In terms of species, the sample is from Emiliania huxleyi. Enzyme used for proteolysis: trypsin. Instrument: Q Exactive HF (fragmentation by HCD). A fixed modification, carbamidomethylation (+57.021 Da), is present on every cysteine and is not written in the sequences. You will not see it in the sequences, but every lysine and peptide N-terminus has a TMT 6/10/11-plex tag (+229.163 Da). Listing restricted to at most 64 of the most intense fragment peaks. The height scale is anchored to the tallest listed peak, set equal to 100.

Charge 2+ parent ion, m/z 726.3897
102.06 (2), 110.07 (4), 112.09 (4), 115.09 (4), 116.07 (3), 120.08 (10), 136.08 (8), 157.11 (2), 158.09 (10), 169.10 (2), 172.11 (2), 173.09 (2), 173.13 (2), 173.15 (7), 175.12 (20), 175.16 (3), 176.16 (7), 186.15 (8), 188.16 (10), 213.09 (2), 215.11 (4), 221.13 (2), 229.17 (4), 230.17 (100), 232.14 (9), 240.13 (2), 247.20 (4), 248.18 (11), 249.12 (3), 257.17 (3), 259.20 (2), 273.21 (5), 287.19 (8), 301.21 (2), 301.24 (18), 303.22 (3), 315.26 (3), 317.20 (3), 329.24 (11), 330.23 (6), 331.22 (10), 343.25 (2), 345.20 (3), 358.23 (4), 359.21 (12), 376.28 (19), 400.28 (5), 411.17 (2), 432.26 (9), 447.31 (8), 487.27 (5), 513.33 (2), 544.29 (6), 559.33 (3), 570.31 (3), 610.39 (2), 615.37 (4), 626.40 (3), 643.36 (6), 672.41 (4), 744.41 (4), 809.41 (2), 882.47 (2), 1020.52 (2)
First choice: EQGVTFESLGR 99%
PTMs: only the fixed ones
Theoretical neutral mass: 1450.7619 Da
Matched intensity: 51%
Backbone bonds with an ion: 8 of 10
Protein: Light harvesting protein (Lhcf10_2, R1DCN2)
Residues: 99-109
Protein's organism: Emiliania huxleyi
Neutral mass: 1450.765 Da
Specificity: one end was not made by the enzyme
Residues the ladder does not order: F6-E7, S8-L9
Assigned peaks: 102.06 is imm(E) | 112.09 is imm(R-NH3) | 120.08 is imm(F) | 157.11 is y1-H2O+ | 158.09 is y1-NH3+ | 175.12 is y1+ | 215.11 is y2-NH3+ | 230.17 is whole tag | 232.14 is y2+ | 331.22 is a1+ | 359.21 is b1+ | 432.26 is y4+ | 487.27 is b2+ | 544.29 is b3+ | 615.37 is a4+ | 643.36 is b4+ | 744.41 is b5+ | 809.41 is y7+ | 1020.52 is b7+